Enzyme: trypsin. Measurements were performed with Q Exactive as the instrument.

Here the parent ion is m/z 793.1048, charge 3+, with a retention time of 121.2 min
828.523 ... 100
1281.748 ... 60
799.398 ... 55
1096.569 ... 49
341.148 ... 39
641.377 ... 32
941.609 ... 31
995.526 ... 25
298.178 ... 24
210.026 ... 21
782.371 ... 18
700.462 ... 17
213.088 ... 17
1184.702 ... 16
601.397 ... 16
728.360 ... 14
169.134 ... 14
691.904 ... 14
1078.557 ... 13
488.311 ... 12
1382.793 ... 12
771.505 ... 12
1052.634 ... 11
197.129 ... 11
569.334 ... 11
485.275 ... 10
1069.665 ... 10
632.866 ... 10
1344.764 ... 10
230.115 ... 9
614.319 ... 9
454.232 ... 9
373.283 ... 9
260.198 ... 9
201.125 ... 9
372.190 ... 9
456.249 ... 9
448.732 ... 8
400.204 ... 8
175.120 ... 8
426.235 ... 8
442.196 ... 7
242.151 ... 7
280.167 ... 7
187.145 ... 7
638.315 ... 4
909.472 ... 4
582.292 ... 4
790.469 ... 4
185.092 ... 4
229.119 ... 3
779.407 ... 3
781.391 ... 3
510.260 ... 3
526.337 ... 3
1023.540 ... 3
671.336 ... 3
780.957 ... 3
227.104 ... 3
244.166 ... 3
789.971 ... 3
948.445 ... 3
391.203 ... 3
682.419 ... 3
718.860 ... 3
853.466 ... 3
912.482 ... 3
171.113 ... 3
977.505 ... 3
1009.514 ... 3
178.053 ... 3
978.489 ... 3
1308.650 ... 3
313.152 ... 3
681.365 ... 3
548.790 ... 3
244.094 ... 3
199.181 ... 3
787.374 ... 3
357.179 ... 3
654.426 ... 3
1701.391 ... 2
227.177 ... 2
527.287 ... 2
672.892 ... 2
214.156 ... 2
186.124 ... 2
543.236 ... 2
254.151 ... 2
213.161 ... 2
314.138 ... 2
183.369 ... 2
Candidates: {"AGKDIENAPVTPDQLGAVIDLIK": "99%"}
PTMs: none | Backbone bonds with an ion: 18 of 22 | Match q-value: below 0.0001 | Order not fixed by the main ion series: A1-D4, I22-K23
Peak labels: 828.523 y8 | 1281.748 y12 | 799.398 b8 | 1096.569 b11 | 341.148 internal-PDQ | 641.377 y12++ | 941.609 y9 | 995.526 b10 | 298.178 internal-PVT | 782.371 b8-NH3 | 700.462 y6 | 213.088 internal-PD | 1184.702 y11 | 601.397 y5 | 728.360 b7 | 169.134 internal-PV-CO | 691.904 y13++ | 1078.557 b11-H2O | 488.311 y4 | 1382.793 y13 | 771.505 y7 | 1052.634 y10-NH3 | 197.129 internal-PV | 485.275 b5 | 1069.665 y10 | 632.866 y12-NH3++ | 614.319 b6 | 454.232 internal-PDQL | 373.283 y3 | 260.198 y2 | 201.125 internal-VT | 372.190 b4 | 448.732 b9++ | 400.204 b8++ | 442.196 internal-TPDQ | 242.151 internal-QL | 280.167 internal-PVT-H2O | 187.145 y3++ | 638.315 internal-PVTPDQ | 582.292 internal-PDQLGA | 790.469 y15++ isotope | 185.092 internal-PD-CO | 229.119 internal-DI | 781.391 b8-H2O | 510.260 internal-PVTPD | 526.337 y10-H2O++ | 780.957 y15-H2O++ | 789.971 y15++ | 391.203 b8-H2O++ | 718.860 b14++ | 171.113 internal-LG | 977.505 b10-H2O | 978.489 b10-NH3 | 1308.650 b13 | 548.790 b11++ | 244.094 internal-EN | 199.181 internal-LI-CO | 357.179 internal-IEN | 227.177 internal-LI | 214.156 internal-QL-CO | 186.124 internal-GK | 213.161 internal-VI | 314.138 internal-TPD